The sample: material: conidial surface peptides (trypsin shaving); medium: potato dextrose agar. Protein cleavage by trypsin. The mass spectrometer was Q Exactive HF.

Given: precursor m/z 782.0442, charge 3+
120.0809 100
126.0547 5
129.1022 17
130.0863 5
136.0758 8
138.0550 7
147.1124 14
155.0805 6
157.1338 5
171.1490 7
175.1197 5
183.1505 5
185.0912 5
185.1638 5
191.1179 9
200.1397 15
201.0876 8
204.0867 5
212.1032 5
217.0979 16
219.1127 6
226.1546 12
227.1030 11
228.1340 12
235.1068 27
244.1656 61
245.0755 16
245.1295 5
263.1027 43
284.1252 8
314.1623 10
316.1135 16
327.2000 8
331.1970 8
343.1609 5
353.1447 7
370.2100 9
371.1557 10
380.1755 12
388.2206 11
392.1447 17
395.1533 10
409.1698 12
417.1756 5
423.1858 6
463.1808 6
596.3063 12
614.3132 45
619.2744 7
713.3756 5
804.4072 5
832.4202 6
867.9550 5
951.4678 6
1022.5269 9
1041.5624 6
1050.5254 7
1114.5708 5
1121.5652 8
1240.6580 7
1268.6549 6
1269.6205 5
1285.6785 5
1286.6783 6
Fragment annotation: y(1) +K at 147.1124, y(2) +P at 244.1656, y(3) +S at 331.1970, y(4) +G at 388.2206, y(6) +PE at 614.3132, y(7) +V at 713.3756, y(16)++ at 832.4202, b(2) +FD at 263.1027, b(3) +E at 392.1447, b(4) +A at 463.1808, y(1)-H2O at 129.1022, y(1)-NH3 at 130.0863, y(2)-H2O at 226.1546, y(4)-H2O at 370.2100, y(6)-H2O at 596.3063, a(2) at 235.1068, internal SP at 185.0912, internal AF-CO at 191.1179, internal EA at 201.0876, internal AF at 219.1127, internal PE at 227.1030, internal DE at 245.0755, internal PEG at 284.1252, internal DEA at 316.1135, internal PEGS at 371.1557, immonium F at 120.0809, immonium Y at 136.0758
Leading candidate: FDEAFAGAGLRDYAFVPEGSPK [0.99]
Chemical formula: C108H154N26O33
Precursor error: -2.7 ppm
Backbone bonds with an ion: 10 of 21
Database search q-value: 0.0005
Measured neutral mass: 2343.111 Da